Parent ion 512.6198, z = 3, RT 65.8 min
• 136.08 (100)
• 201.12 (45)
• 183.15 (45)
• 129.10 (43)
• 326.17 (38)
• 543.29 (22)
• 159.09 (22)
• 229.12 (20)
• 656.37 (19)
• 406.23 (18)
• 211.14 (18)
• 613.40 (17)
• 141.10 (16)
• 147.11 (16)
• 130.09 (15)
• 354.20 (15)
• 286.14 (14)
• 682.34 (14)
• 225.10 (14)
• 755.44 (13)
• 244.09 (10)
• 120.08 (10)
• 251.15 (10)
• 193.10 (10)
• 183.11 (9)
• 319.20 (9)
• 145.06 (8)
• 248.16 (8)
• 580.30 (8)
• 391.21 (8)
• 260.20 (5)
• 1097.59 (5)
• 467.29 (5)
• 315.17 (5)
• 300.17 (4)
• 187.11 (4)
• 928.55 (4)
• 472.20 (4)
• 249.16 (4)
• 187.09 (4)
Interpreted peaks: 147.11 y1 +K | 248.16 y2 +T | 319.20 y3 +A | 406.23 y4 +S | 543.29 y5 +H | 656.37 y6 +L | 755.44 y7 +V | 1097.59 y11 | 211.14 b2 +PL | 326.17 b3 +D | 682.34 b7 | 129.10 y1-H2O | 130.09 y1-NH3 | 183.15 a2 | 244.09 internal GAD | 286.14 internal DLG
Best match: PLDLGADVVLHSATK (confidence 99%)
Modified residues: none
Formula: C68H114N18O22
Monoisotopic mass: 1534.8355 Da
Precursor error: +1.3 ppm
Share of listed intensity explained: 47%
Protein match: L-methionine gamma-lyase (megL, Q73KL7)

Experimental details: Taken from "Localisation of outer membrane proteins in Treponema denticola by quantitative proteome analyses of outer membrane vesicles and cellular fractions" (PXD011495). Material from Treponema denticola ATCC 35405 was analysed. Conditions of this sample: strain: ATCC 35405. Peptides were produced with trypsin as the protease. Spectra were acquired by HCD fragmentation; the instrument was Q Exactive.